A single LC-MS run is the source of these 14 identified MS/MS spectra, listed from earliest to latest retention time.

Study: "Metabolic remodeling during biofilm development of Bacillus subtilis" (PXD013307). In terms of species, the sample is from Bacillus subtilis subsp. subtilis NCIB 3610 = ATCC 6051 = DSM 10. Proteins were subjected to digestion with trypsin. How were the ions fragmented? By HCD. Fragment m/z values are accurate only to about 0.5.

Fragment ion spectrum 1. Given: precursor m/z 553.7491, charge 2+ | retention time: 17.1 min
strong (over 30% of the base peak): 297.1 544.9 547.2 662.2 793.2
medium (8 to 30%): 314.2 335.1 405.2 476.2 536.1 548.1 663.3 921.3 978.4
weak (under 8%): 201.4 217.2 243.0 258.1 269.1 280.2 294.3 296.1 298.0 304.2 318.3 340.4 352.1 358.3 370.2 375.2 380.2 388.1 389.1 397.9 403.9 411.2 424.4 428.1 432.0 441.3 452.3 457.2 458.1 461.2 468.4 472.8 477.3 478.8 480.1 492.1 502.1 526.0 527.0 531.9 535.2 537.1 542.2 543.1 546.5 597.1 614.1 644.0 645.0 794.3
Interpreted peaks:
- 304.2: y2
- 405.2: y3
- 476.2: y4
- 547.2: y5
- 662.2: y6
- 793.2: y7
- 921.3: y8
- 461.2: y8++
- 978.4: y9
- 314.2: b3
- 296.1: b3-H2O
- 297.1: b3-NH3
- 428.1: b4-NH3
- 542.2: b5-H2O
- 614.1: b6-NH3
- 544.9: p-H2O++
- 477.3: y4 M+1
- 548.1: y5 M+1
- 663.3: y6 M+1
- 794.3: y7 M+1
Putative peptide: QGQMDAATER - 99%

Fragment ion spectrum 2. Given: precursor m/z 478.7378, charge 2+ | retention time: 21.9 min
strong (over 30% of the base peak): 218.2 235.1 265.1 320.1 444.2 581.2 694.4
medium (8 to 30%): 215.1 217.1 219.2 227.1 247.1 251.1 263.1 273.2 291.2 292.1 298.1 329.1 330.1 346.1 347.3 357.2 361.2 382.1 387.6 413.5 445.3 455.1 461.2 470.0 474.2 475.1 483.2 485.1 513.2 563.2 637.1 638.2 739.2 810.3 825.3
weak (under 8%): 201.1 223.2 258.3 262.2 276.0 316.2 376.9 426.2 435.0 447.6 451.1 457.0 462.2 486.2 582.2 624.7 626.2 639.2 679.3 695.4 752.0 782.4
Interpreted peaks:
- 218.2: y2
- 347.3: y3
- 444.2: y4
- 581.2: y5
- 291.2: y5++
- 694.4: y6
- 825.3: y7
- 263.1: b2
- 513.2: b4
- 739.2: b6
- 810.3: b7
- 201.1: y2-NH3
- 329.1: y3-H2O
- 426.2: y4-H2O
- 235.1: a2
- 782.4: a7
- 470.0: p-H2O++
- 445.3: y4 M+1
- 695.4: y6 M+1
Putative peptide: MMLHPEAK - 99%

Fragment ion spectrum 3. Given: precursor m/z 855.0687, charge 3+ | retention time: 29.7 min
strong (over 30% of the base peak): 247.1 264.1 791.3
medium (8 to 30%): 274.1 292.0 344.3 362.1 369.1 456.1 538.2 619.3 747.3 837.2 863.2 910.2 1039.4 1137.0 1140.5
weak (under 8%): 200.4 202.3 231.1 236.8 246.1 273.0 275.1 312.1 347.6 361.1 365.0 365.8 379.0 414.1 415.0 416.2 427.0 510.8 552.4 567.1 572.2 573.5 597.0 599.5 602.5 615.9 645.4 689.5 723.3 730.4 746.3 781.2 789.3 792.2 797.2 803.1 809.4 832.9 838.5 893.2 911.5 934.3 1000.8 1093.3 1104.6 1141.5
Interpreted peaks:
- 312.1: y2
- 369.1: y3
- 456.1: y4
- 619.3: y5
- 747.3: y6
- 910.2: y7
- 1039.4: y8
- 1140.5: y9
- 538.2: y13+++
- 1137.0: y20++
- 292.0: b2
- 379.0: b3
- 274.1: b2-H2O
- 361.1: b3-H2O
- 362.1: b3-NH3
- 863.2: b8-H2O
- 934.3: b9-H2O
- 264.1: a2
- 791.3: b21-H2O+++ or b21-NH3+++
- 1141.5: y9 M+1
Putative peptide: QYSANSTEAKPVFTEYQYSGHR - 99%

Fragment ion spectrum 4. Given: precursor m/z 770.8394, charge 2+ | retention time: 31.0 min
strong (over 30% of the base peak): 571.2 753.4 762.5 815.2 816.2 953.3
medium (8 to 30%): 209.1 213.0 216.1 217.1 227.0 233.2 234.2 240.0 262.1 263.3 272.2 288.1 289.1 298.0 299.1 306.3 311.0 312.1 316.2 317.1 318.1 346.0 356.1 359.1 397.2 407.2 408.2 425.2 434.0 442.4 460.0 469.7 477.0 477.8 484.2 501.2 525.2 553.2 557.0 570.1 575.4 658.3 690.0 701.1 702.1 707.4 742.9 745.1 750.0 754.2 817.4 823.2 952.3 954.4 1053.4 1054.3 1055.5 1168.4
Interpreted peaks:
- 306.3: y2
- 407.2: y3
- 570.1: y4
- 701.1: y5
- 815.2: y6
- 952.3: y7
- 1053.4: y8
- 227.0: b2
- 288.1: y2-H2O
- 553.2: y4-NH3
- 209.1: b2-H2O
- 356.1: b3-H2O
- 571.2: b5-H2O
- 823.2: b7-NH3
- 953.3: b8-H2O
- 346.0: a3
- 954.4: b8-H2O M+1
Putative peptide: EPFNTHNMYTMR - 99%

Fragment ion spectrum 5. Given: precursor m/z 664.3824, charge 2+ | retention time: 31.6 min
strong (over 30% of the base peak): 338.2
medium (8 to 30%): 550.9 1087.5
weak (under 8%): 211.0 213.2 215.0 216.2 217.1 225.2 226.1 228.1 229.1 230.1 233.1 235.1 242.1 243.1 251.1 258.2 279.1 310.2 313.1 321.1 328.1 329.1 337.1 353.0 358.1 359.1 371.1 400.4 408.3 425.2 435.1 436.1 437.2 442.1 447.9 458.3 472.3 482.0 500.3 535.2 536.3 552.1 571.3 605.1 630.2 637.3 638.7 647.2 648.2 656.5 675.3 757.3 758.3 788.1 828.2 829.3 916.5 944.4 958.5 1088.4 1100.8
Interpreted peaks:
- 359.1: y3
- 458.3: y4
- 242.1: b2
- 371.1: b3
- 228.1: y2-H2O
Putative peptide: KLEEAGEIVIAR - 90%

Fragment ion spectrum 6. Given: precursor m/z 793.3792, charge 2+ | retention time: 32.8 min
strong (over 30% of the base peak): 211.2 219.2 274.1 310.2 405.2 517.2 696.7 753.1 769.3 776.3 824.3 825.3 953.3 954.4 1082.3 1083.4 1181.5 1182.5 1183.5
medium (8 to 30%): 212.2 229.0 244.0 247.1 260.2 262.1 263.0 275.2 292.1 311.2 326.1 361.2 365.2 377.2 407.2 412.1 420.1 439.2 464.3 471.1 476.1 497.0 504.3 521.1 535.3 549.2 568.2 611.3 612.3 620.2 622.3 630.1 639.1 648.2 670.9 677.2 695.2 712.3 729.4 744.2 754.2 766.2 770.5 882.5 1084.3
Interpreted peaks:
- 420.1: y3
- 549.2: y4
- 753.1: y6
- 824.3: y7
- 953.3: y8
- 1082.3: y9
- 1181.5: y10
- 696.7: y12++
- 292.1: b3
- 405.2: b4
- 504.3: b5
- 274.1: b3-H2O
- 744.2: b7-H2O
- 377.2: a4
Putative peptide: GHPIVEEAGFENMR - 99%

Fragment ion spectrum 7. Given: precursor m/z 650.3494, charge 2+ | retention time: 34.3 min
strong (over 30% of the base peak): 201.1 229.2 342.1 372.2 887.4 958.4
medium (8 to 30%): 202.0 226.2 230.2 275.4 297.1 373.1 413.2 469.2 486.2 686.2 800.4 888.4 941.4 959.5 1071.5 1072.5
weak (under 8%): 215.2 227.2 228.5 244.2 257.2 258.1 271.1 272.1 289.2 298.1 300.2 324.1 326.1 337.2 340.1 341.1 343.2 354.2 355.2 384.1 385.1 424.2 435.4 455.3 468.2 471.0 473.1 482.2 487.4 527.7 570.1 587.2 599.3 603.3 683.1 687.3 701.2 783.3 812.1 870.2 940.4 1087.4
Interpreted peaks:
- 372.2: y3
- 486.2: y4
- 599.3: y5
- 686.2: y6
- 800.4: y7
- 887.4: y8
- 958.4: y9
- 1071.5: y10
- 229.2: b2
- 342.1: b3
- 413.2: b4
- 701.2: b7
- 257.2: y2-H2O
- 258.1: y2-NH3
- 354.2: y3-H2O
- 468.2: y4-H2O
- 469.2: y4-NH3
- 783.3: y7-NH3
- 940.4: y9-H2O
- 941.4: y9-NH3
- 324.1: b3-H2O
- 482.2: b5-H2O
- 201.1: a2
- 373.1: y3 M+1
- 687.3: y6 M+1
- 888.4: y8 M+1
- 959.5: y9 M+1
- 1072.5: y10 M+1
Putative peptide: DLLASNSLNPQK - 99%

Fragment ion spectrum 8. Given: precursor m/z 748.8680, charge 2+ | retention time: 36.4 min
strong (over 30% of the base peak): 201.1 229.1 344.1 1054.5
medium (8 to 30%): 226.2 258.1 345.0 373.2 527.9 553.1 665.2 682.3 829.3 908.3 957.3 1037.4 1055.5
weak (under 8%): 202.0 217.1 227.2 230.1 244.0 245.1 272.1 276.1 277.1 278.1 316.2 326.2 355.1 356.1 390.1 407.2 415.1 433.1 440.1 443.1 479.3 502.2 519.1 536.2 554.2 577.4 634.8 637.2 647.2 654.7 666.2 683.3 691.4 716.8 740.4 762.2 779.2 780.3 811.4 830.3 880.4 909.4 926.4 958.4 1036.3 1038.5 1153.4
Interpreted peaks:
- 276.1: y2
- 390.1: y3
- 553.1: y4
- 682.3: y5
- 829.3: y6
- 957.3: y7
- 1054.5: y8
- 527.9: y8++
- 229.1: b2
- 344.1: b3
- 443.1: b4
- 258.1: y2-H2O
- 373.2: y3-NH3
- 536.2: y4-NH3
- 665.2: y5-NH3
- 811.4: y6-H2O
- 1037.4: y8-NH3
- 326.2: b3-H2O
- 926.4: b8-H2O
- 201.1: a2
- 316.2: a3
- 554.2: y4 M+1
- 666.2: y5-NH3 M+1
- 683.3: y5 M+1
- 830.3: y6 M+1
- 958.4: y7 M+1
- 1038.5: y8-NH3 M+1
- 1055.5: y8 M+1
Putative peptide: DIDVPKFEYNEK - 99%

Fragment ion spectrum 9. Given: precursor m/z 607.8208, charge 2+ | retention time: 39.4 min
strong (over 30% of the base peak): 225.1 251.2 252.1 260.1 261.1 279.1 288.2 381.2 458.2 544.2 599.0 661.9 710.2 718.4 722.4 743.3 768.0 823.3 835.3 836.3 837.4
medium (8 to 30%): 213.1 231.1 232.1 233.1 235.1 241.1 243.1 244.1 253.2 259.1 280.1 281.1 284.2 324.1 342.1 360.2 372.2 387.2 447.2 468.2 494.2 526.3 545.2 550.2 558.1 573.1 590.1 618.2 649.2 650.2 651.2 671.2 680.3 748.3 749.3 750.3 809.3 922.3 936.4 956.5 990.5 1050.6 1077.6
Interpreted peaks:
- 360.2: y4
- 447.2: y5
- 544.2: y6
- 990.5: y9
- 1077.6: y10
- 225.1: b2
- 372.2: b3
- 558.1: b4
- 671.2: b5
- 243.1: y3-H2O
- 244.1: y3-NH3
- 342.1: y4-H2O
- 750.3: b6-H2O
- 837.4: b7-H2O
- 936.4: b8-H2O
- 1050.6: b10-H2O
- 599.0: p-H2O++
- 545.2: y6 M+1
Putative peptide: HSFWIPSVGGK - 99%

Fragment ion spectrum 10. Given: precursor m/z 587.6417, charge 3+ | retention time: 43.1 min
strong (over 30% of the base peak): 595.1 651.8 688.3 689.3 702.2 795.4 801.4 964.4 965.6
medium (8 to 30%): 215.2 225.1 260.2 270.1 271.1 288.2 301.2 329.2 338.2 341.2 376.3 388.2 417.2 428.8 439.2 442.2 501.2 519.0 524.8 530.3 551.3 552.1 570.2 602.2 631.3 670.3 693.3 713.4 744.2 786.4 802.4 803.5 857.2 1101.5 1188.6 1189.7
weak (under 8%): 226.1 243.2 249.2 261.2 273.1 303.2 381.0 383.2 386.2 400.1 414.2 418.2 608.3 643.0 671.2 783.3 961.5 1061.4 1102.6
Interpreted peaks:
- 303.2: y2
- 417.2: y3
- 530.3: y4
- 631.3: y5
- 688.3: y6
- 801.4: y7
- 964.4: y8
- 1101.5: y9
- 551.3: y9++
- 1188.6: y10
- 595.1: y10++
- 651.8: y11++
- 702.2: y12++
- 795.4: y13++
- 400.1: y3-NH3
- 670.3: y6-H2O
- 783.3: y7-H2O
- 442.2: b4-H2O
- 418.2: y3 M+1
- 689.3: y6 M+1
- 802.4: y7 M+1
- 1102.6: y9 M+1
Putative peptide: ATWTISHYIGTLNQR - 99%

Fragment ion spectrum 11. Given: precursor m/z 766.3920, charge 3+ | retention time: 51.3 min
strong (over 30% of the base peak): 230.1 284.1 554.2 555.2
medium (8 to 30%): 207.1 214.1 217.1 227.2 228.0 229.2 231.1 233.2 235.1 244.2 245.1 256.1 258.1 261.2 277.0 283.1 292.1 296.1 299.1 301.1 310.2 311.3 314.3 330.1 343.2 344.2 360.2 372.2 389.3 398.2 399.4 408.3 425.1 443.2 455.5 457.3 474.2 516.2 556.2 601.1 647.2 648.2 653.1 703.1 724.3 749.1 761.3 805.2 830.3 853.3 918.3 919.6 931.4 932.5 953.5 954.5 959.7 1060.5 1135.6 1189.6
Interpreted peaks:
- 310.2: y2
- 457.3: y3
- 554.2: y4
- 724.3: y6
- 953.5: y8
- 214.1: b3
- 443.2: b6
- 601.1: b8
- 805.2: b10
- 918.3: b11
- 516.2: b12++
- 292.1: y2-H2O
- 555.2: y4 M+1
Putative peptide: AAADGGASGFILNAQTQAVPFYK - 99%

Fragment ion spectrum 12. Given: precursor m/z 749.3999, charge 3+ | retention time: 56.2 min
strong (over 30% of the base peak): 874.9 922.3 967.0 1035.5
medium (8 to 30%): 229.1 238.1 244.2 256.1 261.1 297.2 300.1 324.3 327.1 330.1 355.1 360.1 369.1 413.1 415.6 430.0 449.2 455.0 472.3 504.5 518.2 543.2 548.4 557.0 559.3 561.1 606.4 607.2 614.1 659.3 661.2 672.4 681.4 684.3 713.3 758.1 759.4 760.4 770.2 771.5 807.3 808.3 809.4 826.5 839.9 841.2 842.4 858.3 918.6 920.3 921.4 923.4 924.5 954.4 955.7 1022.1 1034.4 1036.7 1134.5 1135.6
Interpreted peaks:
- 472.3: y4
- 559.3: y5
- 672.4: y6
- 759.4: y7
- 922.3: y8
- 1035.5: y9
- 1134.5: y10
- 874.9: y15++
- 606.4: b11++
Putative peptide: VSQPSPSYEHVLYSISLLAR - 90%

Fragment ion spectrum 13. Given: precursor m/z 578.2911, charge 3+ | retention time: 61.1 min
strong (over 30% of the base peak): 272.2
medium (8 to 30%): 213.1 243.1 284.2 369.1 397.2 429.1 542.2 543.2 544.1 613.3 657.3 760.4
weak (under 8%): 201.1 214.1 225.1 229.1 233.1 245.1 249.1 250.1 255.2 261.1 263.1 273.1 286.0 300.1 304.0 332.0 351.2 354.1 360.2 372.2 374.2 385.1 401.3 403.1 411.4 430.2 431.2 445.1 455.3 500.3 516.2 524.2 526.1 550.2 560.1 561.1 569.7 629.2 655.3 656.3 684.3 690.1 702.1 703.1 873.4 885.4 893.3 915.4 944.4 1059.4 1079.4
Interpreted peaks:
- 243.1: y2
- 372.2: y3
- 429.1: y4
- 542.2: y5
- 655.3: y6
- 300.1: b2
- 516.2: b4
- 915.4: b8
- 225.1: y2-H2O
- 354.1: y3-H2O
- 524.2: y5-H2O
- 684.3: b6-H2O
- 272.2: a2
- 430.2: y4 M+1
- 543.2: y5 M+1
- 656.3: y6 M+1
Putative peptide: WITDSVVNYIIGESH - 99%

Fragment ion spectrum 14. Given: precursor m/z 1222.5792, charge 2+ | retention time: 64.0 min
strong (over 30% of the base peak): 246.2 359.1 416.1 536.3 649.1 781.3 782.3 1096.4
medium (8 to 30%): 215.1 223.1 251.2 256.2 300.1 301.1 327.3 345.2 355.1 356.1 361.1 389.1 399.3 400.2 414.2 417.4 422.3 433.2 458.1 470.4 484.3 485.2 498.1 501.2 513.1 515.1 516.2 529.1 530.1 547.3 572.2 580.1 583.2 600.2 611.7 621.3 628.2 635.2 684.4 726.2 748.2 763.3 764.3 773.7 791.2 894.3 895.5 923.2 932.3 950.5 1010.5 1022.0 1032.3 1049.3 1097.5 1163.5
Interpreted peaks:
- 246.2: y2
- 361.1: y3
- 547.3: y4
- 684.4: y5
- 781.3: y6
- 894.3: y7
- 1096.4: y9
- 215.1: b2
- 515.1: b5
- 628.2: b6
- 791.2: b7
- 1049.3: b9
- 764.3: y6-NH3
- 498.1: b5-NH3
- 1032.3: b9-NH3
- 416.1: a4
- 600.2: a6
- 782.3: y6 M+1
- 1097.5: y9 M+1
Putative peptide: VDDNALYEEIWSDLPHWDVK - 99%